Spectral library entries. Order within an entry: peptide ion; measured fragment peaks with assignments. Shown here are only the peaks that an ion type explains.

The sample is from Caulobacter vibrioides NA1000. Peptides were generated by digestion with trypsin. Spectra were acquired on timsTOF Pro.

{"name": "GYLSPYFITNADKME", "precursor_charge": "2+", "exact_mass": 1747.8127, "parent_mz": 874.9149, "mz_values": [221.0901,334.1738,421.2010,522.2230,525.7598,707.3052,790.3452,808.3495,828.3906,903.4293,921.4478,923.4584,941.4749,1068.5055,1328.6155,1415.6486,1748.8143], "intensity_values": [8,32,27,10,6,6,6,28,13,9,12,10,7,26,100,58,43], "annotation": ["b2","b3","b4","y4","y9-18(2+)","y6","y7-18","y7","b7","y8-18","y8","b8-18","b8","y9","y11","y12","p"]}
Match confidence: 0.99

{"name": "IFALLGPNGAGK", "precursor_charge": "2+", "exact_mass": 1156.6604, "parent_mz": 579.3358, "mz_values": [233.1631,261.1573,332.1928,417.2824,445.2791,530.3708,543.2856,558.3648,583.2867,600.3073,615.3873,713.3906,826.4783,880.4780,897.5128,1027.5557,1044.5789], "intensity_values": [13,18,40,12,16,4,24,5,10,100,3,59,29,2,56,2,10], "annotation": ["a2","b2","b3","a4","b4","a5","y6","b5","y7-17","y7","b6","y8","b8","y10-17","y10","y11-17","y11"]}
Match confidence: 0.99